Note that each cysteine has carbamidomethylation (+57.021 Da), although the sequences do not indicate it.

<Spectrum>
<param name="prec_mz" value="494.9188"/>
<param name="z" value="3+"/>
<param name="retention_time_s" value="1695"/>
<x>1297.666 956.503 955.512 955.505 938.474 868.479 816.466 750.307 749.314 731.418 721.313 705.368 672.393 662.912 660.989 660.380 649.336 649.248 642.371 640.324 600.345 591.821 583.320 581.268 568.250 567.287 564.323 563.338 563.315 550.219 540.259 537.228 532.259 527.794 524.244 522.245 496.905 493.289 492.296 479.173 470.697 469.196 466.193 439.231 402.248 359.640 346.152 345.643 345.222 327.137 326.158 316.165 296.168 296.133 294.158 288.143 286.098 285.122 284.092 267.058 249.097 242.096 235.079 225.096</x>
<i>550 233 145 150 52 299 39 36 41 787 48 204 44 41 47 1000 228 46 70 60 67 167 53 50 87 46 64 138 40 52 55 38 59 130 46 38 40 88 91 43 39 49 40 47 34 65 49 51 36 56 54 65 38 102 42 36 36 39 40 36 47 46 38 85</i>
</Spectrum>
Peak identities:
345.222 → y_3 +LGR
492.296 → y_4 +F
563.338 → y_5 +A
660.380 → y_6 +P
731.418 → y_7 +A
868.479 → y_8 +H
955.512 → y_9 +S
527.794 → y_10^2 +V
563.315 → y_11^2 +A
591.821 → y_12^2 +G
1297.666 → y_13 +D
649.336 → y_13^2
938.474 → y_9-NH3
640.324 → y_13-H2O^2
284.092 → b_3-NH3
225.096 → int SH
316.165 → int PAF
Peptide: GQDGAVSHAPAFLGR - firm
Modified residues: none
Monoisotopic mass: 1481.7375 Da
Error: -2.0 ppm
Bond coverage: 11 of 14
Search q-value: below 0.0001
Protein: DUF4167 domain-containing protein (CCNA_00920, A0A0H3C6N5)
Precursor neutral mass: 1481.735 Da
Residues whose order the peaks leave open: G1-Q2, L13-R15

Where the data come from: The analysed material came from Caulobacter vibrioides NA1000. The sample: strain: NA1000; material: whole cells. The sample was digested using trypsin. The mass spectrometer used for acquisition was timsTOF Pro.